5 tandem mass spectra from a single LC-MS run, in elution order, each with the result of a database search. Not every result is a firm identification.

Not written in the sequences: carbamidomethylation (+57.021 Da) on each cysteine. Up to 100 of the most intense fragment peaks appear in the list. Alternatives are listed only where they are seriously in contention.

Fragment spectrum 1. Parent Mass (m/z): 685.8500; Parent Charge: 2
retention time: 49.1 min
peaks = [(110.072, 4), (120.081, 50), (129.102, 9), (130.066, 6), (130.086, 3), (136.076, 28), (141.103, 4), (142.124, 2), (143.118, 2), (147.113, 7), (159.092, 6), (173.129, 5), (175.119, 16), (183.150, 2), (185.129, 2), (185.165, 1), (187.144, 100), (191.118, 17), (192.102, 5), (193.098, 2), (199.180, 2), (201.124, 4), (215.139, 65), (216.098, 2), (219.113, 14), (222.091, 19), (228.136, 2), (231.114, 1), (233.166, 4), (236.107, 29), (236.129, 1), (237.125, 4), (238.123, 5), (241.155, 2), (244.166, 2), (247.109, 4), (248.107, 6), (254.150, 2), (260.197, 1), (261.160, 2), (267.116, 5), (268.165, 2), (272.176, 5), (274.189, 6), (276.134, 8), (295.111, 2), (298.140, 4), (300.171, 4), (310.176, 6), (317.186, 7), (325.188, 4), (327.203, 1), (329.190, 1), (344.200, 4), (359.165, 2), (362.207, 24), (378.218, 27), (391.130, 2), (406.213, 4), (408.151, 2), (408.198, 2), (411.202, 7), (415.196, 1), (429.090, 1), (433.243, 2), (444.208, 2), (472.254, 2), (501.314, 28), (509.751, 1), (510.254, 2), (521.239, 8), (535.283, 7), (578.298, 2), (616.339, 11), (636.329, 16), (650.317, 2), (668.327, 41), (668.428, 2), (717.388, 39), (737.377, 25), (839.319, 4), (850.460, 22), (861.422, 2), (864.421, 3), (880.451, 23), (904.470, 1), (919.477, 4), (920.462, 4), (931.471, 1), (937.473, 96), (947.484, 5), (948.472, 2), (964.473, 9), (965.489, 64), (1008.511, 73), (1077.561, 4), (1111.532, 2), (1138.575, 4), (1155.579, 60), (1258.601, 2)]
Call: TLFAGYTDNLVR at M+1 (good)
Observed mass: 1369.685 Da (M+1 peak) | Order not fixed by the main ion series: T1-L2, N9-L10
Annotated peaks: {"120.08": "immonium F", "136.08": "immonium Y", "175.12": "y1", "187.14": "a2", "191.12": "internal FA-28", "215.14": "b2", "219.11": "internal FA", "228.14": "internal NL", "233.17": "internal LF-28", "261.16": "internal LF", "274.19": "y2", "276.13": "internal FAG", "327.20": "internal NLV", "344.20": "b3-18", "362.21": "b3", "433.24": "b4", "444.21": "internal TDNL", "472.25": "b5-18", "501.31": "y4", "578.30": "y10^2", "616.34": "y5", "717.39": "y6", "880.45": "y7", "937.47": "y8", "1008.51": "y9", "1155.58": "y10"}

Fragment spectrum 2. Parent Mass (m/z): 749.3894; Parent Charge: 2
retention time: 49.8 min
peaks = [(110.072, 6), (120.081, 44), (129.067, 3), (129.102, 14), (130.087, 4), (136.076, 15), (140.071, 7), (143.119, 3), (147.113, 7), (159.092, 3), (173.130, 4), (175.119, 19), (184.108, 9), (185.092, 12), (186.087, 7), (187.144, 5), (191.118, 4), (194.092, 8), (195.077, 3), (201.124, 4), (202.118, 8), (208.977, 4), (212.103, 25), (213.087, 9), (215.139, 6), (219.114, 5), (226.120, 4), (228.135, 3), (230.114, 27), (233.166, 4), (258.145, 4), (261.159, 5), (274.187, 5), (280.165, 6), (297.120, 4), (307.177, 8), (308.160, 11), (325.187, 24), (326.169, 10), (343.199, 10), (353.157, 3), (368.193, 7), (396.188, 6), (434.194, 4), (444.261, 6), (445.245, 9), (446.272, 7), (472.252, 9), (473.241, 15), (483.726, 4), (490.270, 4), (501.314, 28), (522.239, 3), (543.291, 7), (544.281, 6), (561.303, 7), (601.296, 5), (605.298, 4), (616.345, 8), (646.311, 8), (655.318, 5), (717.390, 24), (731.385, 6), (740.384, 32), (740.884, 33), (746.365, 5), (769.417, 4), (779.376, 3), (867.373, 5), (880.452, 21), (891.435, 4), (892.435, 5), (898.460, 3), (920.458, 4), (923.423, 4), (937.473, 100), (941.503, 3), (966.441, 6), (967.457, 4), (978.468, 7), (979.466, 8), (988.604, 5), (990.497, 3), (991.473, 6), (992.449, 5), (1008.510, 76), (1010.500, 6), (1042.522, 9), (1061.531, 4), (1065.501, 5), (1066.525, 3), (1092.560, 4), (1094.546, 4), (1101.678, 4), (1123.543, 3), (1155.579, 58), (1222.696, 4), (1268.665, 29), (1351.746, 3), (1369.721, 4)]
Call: QTLFAGYTDNLVR (firm)
Observed mass: 1496.764 Da | Order not fixed by the main ion series: N10-L11
Annotated peaks: {"120.08": "immonium F", "129.07": "internal AG", "136.08": "immonium Y", "175.12": "y1", "187.14": "internal TL-28", "191.12": "internal FA-28", "202.12": "a2", "212.10": "b2-18", "213.09": "b2-17", "215.14": "internal TL", "219.11": "internal FA", "228.14": "internal NL", "230.11": "b2", "233.17": "internal LF-28", "261.16": "internal LF", "274.19": "y2", "325.19": "b3-18", "326.17": "b3-17", "343.20": "b3", "472.25": "b4-18", "473.24": "b4-17", "490.27": "b4", "501.31": "y4", "543.29": "b5-18", "544.28": "b5-17", "561.30": "b5", "601.30": "b6-17", "616.35": "y5", "717.39": "y6", "740.38": "prec-18^2", "740.88": "prec-18^2 isotope", "880.45": "y7", "937.47": "y8", "990.50": "y9-18", "1008.51": "y9", "1155.58": "y10", "1268.67": "y11", "1369.72": "y12"}

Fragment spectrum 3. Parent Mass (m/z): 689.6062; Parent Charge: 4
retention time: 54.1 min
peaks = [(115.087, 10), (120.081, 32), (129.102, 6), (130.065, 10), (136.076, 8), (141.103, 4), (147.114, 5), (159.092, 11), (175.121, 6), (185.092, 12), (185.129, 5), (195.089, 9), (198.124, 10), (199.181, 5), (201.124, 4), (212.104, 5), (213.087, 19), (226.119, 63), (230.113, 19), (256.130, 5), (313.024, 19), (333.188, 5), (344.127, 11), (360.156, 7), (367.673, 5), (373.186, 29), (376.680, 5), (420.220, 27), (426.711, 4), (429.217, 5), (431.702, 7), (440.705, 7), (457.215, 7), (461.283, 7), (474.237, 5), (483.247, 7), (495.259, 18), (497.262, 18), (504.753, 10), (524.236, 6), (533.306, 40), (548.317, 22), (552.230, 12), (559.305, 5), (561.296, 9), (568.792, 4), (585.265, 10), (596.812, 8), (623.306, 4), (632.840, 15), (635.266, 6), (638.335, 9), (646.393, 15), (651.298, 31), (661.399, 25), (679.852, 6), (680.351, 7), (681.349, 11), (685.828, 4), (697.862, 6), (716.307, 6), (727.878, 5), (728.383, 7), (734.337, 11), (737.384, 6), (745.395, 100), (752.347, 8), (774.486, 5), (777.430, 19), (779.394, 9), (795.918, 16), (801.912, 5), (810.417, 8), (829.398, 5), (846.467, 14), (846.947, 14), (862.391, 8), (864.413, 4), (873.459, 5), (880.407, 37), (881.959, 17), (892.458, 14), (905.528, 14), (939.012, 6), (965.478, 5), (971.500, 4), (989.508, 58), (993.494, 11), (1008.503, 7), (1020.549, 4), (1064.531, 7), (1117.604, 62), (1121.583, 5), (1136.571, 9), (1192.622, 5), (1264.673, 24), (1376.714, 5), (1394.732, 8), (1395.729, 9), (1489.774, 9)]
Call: unknown
Observed mass: 2754.396 Da

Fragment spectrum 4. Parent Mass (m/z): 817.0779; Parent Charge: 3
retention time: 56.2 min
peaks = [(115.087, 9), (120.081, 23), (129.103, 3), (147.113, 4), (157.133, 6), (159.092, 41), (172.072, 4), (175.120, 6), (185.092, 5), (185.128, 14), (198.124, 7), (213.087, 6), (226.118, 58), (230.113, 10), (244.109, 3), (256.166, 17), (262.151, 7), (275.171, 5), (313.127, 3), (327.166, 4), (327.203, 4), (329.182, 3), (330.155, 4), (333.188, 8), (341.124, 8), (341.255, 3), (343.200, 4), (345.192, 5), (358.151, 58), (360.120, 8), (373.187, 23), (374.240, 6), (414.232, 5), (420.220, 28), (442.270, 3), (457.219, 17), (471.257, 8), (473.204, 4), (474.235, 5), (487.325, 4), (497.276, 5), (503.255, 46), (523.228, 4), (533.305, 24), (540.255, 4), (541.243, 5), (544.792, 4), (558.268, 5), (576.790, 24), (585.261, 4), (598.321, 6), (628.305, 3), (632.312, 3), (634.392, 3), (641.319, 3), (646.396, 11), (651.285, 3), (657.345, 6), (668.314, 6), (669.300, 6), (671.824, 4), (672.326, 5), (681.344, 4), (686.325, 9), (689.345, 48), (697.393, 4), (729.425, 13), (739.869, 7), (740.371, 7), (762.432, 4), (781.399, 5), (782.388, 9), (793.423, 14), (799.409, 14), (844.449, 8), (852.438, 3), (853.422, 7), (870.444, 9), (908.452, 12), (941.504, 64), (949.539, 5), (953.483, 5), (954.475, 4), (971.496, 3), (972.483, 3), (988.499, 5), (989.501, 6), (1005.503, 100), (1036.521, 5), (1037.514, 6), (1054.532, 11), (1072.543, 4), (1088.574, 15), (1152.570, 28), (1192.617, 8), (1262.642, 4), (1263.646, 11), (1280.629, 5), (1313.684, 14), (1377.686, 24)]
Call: NGWVTQIATTPQFPDM[Oxidation]ILSASR (firm)
Observed mass: 2448.212 Da | Order not fixed by the main ion series: N1-G2, M16-I17
Annotated peaks: {"120.08": "immonium F", "157.13": "internal IA-28", "159.09": "immonium W", "172.07": "b2", "175.12": "y1", "185.09": "internal PD-28", "185.13": "internal IA", "198.12": "internal PQ-28", "213.09": "internal PD", "226.12": "internal PQ", "230.11": "internal TQ", "244.11": "internal GW", "262.15": "y2", "327.17": "internal TPQ", "329.18": "internal VTQ", "330.16": "a3", "333.19": "y3", "341.12": "b3-17", "343.20": "internal TQI", "358.15": "b3", "360.12": "internal PDM[Oxidation]", "373.19": "internal PQF", "414.23": "internal TQIA", "420.22": "y4", "457.22": "b4", "471.26": "y9-64^2", "473.20": "internal PDM[Oxidation]I", "474.24": "internal TPQF", "503.26": "y9^2", "533.31": "y5", "540.26": "b5-18", "541.24": "b5-17", "544.79": "y10-64^2", "558.27": "b5", "576.79": "y10^2", "657.35": "y12-64^2", "668.31": "b6-18", "669.30": "b6-17", "686.33": "b6", "689.35": "y12^2", "729.43": "y7-64", "739.87": "y13^2", "740.37": "y13^2 isotope", "781.40": "b7-18", "782.39": "b7-17", "793.42": "y7", "799.41": "b7", "844.45": "y8-64", "852.44": "b8-18", "853.42": "b8-17", "870.44": "b8", "908.45": "y8", "941.50": "y9-64", "953.48": "b9-18", "954.48": "b9-17", "971.50": "b9", "988.50": "y18-17^2", "1005.50": "y9", "1054.53": "b10-18", "1072.54": "b10", "1088.57": "y10-64", "1152.57": "y10", "1280.63": "y11", "1313.68": "y12-64", "1377.69": "y12"}

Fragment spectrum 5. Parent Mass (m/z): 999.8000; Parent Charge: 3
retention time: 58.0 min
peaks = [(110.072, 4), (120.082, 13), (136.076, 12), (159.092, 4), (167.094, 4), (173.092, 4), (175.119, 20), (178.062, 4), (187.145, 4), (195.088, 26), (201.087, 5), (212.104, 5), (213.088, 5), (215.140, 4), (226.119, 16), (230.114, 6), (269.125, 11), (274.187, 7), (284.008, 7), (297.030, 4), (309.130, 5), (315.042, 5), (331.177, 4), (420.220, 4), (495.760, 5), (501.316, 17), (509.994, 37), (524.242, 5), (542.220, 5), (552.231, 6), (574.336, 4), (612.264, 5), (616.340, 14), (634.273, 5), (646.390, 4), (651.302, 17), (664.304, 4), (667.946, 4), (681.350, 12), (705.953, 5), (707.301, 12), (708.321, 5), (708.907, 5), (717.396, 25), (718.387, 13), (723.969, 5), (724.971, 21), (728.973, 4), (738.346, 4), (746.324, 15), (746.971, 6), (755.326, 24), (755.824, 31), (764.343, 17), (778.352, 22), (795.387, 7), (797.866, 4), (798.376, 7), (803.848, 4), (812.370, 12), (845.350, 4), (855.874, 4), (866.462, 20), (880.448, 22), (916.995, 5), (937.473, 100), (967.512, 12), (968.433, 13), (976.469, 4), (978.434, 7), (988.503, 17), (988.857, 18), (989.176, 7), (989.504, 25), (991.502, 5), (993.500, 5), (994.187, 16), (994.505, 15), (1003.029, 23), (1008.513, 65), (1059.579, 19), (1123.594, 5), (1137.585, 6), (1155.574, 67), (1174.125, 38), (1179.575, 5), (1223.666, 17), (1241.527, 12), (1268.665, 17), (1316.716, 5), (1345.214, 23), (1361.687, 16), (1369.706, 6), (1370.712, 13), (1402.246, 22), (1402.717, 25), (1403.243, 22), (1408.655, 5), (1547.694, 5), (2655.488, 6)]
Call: EPPQCTSLAWSADGQTLFAGYTDNLVR (good)
Observed mass: 2996.378 Da | Order not fixed by the main ion series: E1-Q15, N24-L25
Annotated peaks: {"120.08": "immonium F", "136.08": "immonium Y", "159.09": "immonium W", "175.12": "y1", "274.19": "y2", "495.76": "y9-18^2", "501.32": "y4", "616.34": "y5", "717.40": "y6", "880.45": "y7", "937.47": "y8", "1008.51": "y9", "1137.59": "y10-18", "1155.57": "y10", "1268.67": "y11", "1369.71": "y12"}

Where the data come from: Sample species: Homo sapiens. Ion dissociation was performed by HCD.